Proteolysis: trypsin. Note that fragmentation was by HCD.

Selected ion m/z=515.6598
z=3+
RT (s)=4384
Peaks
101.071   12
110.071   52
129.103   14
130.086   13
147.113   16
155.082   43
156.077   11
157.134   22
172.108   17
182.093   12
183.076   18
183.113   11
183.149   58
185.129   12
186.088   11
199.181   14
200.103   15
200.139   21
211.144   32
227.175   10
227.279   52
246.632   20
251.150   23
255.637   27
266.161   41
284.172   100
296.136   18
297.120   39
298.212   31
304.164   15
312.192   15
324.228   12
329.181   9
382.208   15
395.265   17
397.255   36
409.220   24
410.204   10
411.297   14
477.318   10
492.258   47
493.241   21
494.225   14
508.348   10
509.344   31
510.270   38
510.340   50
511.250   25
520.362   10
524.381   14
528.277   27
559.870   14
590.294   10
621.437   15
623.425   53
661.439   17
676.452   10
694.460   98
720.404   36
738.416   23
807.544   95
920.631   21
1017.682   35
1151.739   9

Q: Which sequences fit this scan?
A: QANLTPLLAILLHK
Conf.: 90%
Runners-up: none

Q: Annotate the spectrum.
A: a1 (101.071), immonium H (110.071), y1-18 (129.103), y1-17 (130.086), y1 (147.113), int. LA-28 (157.134), a2 (172.108), b2-18 (182.093), b2-17 (183.076), int. PL-28 (183.149), int. LA (185.129), int. AN (186.088), int. LL-28 (199.181), b2 (200.103), int. PL (211.144), int. LL (227.175), int. LH (251.150), y2-18 (266.161), y2 (284.172), b3-18 (296.136), b3-17 (297.120), int. LLA (298.212), int. LTP (312.192), int. PLL (324.228), int. NLT (329.181), int. PLLA (395.265), y3 (397.255), b4-18 (409.220), b4-17 (410.204), int. LLAI (411.297), int. ILLH (477.318), int. PLLAI (508.348), y9(2+) (509.344), b5-18 (510.270), y4 (510.340), b5-17 (511.250), b5 (528.277), y10(2+) (559.870), int. PLLAIL (621.437), y5 (623.425), y6 (694.460), b7-18 (720.404), b7 (738.416), y7 (807.544), y8 (920.631), y9 (1017.682)

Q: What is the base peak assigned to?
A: m/z 284.172 is y2: the last 2 residues (HK), charge 1+.

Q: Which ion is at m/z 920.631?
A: The peak at m/z 920.631 is the ion y8, which here means the last 8 residues (LLAILLHK), charge 1+.

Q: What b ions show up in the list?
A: b2, b5 and b7.

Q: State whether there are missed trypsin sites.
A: No, none.